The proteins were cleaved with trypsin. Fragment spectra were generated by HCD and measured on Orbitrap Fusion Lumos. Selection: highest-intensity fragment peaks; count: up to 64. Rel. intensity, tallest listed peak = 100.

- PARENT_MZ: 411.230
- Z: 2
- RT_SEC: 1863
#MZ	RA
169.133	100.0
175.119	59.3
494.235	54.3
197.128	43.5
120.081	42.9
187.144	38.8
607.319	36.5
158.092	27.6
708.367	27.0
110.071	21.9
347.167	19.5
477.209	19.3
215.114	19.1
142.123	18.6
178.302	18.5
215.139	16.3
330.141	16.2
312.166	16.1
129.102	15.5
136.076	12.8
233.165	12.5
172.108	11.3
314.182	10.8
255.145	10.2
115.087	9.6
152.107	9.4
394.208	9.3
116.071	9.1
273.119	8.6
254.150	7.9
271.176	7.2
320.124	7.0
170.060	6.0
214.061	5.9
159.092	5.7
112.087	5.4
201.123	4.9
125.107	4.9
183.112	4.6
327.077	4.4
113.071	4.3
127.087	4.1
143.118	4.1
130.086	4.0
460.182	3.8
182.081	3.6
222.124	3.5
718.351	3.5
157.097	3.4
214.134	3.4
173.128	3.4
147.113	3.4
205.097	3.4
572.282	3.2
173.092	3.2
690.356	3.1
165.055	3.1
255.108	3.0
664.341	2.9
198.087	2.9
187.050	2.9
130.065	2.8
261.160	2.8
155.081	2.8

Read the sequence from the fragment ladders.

The 2+ precursor ion, m/z 411.230, has neutral mass 820.445 Da.

y series from the C-terminal end, starting value H2O + H+ (19.018):
y1 175.119: +156.101 = R
y3 347.167: +172.048 = a gap consistent with D + G
y4 494.235: +147.068 = F
y5 607.319: +113.084 = L/I
y6 708.367: +101.048 = T
Difference between MH+ and the last y ion: 113.09 = L/I

Partial sequence: LTLF[gap 172.048]R. I and L are not distinguished.

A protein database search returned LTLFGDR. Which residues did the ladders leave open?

GD weighs 172.048, for the gap of 172.048.
The peptide's calculated mass is 820.444 Da.

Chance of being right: 0.99
Fragment annotation: imm R-NH3 = 112.087, imm F = 120.081, y(1)-NH3 = 158.092, y(1) = 175.119, a(2) = 187.144, b(2)-H2O = 197.128, internal FG = 205.097, b(2) = 215.139, internal LF-CO = 233.165, internal LF = 261.160, y(2)-NH3 = 273.119, internal FGD = 320.124, y(3)-NH3 = 330.141, y(3) = 347.167, y(4)-NH3 = 477.209, y(4) = 494.235, y(5) = 607.319, y(6)-H2O = 690.356, y(6) = 708.367